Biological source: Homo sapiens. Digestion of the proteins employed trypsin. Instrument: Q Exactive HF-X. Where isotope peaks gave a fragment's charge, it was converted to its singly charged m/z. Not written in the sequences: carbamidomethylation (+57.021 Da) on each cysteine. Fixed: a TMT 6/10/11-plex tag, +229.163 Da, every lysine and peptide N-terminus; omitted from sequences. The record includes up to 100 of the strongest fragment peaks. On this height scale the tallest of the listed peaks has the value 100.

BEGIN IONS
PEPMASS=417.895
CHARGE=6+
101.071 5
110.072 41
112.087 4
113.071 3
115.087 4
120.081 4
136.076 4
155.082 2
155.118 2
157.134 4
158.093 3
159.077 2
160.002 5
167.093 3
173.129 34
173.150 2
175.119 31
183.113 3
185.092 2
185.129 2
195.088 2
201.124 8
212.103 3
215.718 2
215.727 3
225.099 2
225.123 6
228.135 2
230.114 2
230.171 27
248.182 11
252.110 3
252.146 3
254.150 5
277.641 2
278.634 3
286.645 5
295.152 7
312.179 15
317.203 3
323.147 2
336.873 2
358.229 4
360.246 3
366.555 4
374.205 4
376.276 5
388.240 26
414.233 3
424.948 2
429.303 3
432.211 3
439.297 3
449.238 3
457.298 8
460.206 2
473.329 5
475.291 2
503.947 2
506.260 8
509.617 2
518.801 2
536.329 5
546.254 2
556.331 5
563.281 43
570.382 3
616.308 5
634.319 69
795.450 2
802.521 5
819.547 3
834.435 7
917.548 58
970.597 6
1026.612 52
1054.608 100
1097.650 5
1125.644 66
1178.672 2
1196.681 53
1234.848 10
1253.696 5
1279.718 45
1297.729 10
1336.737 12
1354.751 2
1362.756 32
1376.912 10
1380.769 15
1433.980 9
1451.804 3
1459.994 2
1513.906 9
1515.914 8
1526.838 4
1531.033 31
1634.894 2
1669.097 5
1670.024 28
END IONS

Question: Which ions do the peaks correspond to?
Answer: 175.119: y1, 312.179: y2, 449.238: y3, 225.123: y3^2, 506.260: y4, 563.281: y5, 634.319: y6, 374.205: y7^2, 834.435: y8, 358.229: b1, 802.521: b3, 917.548: b4, 1054.608: b5, 1125.644: b6, 1196.681: b7, 1297.729: b8, 1526.838: b11, 509.617: b11^3, 158.093: y1-17, 295.152: y2-17, 432.211: y3-17, 546.254: y5-17, 518.801: b5-18^2, 1178.672: b7-18, 1279.718: b8-18, 1380.769: b9-18, 1451.804: b10-18, 1026.612: a5, 1097.650: a6, 157.134: LA-28 internal, 159.077: AS internal, 167.093: GH-28 internal, 173.129: SL-28 internal, 183.113: SL-18 internal, 185.129: LA internal, 195.088: GH internal, 201.124: SL internal, 212.103: TAG-18 internal, 230.114: TAG internal, 252.110: GGH internal, 323.147: AGGH internal, 101.071: imm. Q, 110.072: imm. H, 112.087: imm. R-17, 230.171: whole tag

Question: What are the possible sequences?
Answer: QSKDHAATTAGAASLAGGHHR [99%]

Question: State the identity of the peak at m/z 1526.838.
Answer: That peak, m/z 1526.838, is b11: the first 11 residues (QSKDHAATTAG), charge 1+.

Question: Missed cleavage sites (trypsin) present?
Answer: 1: after K3.